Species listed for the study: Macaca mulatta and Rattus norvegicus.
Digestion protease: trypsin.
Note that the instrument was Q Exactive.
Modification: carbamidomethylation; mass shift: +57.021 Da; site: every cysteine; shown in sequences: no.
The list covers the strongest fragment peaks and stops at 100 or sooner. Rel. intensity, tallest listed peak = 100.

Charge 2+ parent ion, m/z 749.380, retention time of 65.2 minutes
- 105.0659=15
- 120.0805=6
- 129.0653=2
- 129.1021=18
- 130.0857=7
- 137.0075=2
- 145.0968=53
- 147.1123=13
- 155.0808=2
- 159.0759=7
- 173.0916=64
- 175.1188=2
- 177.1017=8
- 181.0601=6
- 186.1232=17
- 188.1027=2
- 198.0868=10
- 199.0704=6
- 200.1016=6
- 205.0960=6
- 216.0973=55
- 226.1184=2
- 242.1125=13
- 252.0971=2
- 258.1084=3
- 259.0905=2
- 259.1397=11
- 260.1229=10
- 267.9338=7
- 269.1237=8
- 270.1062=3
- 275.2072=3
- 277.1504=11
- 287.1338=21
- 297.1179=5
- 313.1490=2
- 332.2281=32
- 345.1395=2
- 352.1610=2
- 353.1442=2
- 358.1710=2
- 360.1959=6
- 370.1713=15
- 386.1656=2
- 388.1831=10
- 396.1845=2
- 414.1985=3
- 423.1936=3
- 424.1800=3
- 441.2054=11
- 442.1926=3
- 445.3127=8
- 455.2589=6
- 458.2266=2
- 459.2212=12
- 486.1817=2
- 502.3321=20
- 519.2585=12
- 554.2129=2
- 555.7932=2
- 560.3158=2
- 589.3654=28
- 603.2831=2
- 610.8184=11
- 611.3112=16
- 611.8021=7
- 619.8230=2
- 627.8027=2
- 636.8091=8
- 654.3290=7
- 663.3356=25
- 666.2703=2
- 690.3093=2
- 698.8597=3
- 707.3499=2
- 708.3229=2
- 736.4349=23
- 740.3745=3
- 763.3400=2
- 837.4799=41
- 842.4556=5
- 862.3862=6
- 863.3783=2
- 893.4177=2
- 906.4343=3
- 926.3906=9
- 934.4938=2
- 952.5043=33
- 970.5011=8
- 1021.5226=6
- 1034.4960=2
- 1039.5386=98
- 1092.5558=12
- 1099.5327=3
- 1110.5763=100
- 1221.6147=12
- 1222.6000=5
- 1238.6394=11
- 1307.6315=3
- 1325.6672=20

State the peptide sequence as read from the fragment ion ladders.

The 2+ precursor ion, m/z 749.380, has neutral mass 1496.745 Da.

The y-ion series, read from the C-terminus, with a start of 19.018 (water plus a proton):
y1 147.1123: +128.0945 = K
y2 275.2072: +128.0949 = K
y3 332.2281: +57.0209 = G
y4 445.3127: +113.0846 = L/I
y5 502.3321: +57.0194 = G
y6 589.3654: +87.0333 = S
y7 736.4349: +147.0695 = F
y8 837.4799: +101.0450 = T
y9 952.5043: +115.0244 = D
y10 1039.5386: +87.0343 = S
y11 1110.5763: +71.0377 = A
y12 1238.6394: +128.0631 = Q
y13 1325.6672: +87.0278 = S
Subtract the last y ion from the whole peptide (MH+): 172.09 = a gap that may be A + T (this step gives no order)

The b-ion series, read from the N-terminus, with a start of 1.007 (one proton):
b2 173.0916: +172.0843 = a gap that may be A + T (this step gives no order)
b3 260.1229: +87.0313 = S
b4 388.1831: +128.0602 = Q
b5 459.2212: +71.0381 = A

Together the steps give {172.0843}SQASDTFSGLGKK, with each open stretch written as its mass. Mass does not tell L from I, so L stands for either.

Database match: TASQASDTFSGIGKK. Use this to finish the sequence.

TA weighs 172.085, for the gap of 172.0843.
The peptide's calculated mass is 1496.747 Da.

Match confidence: 0.99
Fragment annotation: Imm-F (120.08); y1-H2O (129.10); y1-NH3 (130.09); a2 (145.10); y1 (147.11); b2-H2O (155.08); internal AS (159.08); b2 (173.09); internal GK (186.12); internal SQ-CO (188.10); internal SQ-H2O (198.09); internal QA (200.10); internal SQ (216.10); b3-H2O (242.11); b3 (260.12); internal ASQ-H2O (269.12); y2 (275.21); internal ASQ (287.13); y3 (332.23); internal ASQA (358.17); b4-H2O (370.17); b4 (388.18); b5-H2O (441.21); b5-NH3 (442.19); y4 (445.31); b5 (459.22); y5 (502.33); y11²⁺ (555.79); y6 (589.37); y12-H2O²⁺ (610.82); y12-NH3²⁺ (611.31); y12²⁺ (619.82); y13-H2O²⁺ (654.33); y13²⁺ (663.34); y14²⁺ (698.86); y7 (736.43); precursor-H2O²⁺ (740.37); y8 (837.48); y9-H2O (934.49); y9 (952.50); y10-H2O (1021.52); y10 (1039.54); y11-H2O (1092.56); y11 (1110.58); y12-NH3 (1221.61); y12 (1238.64); y13 (1325.67)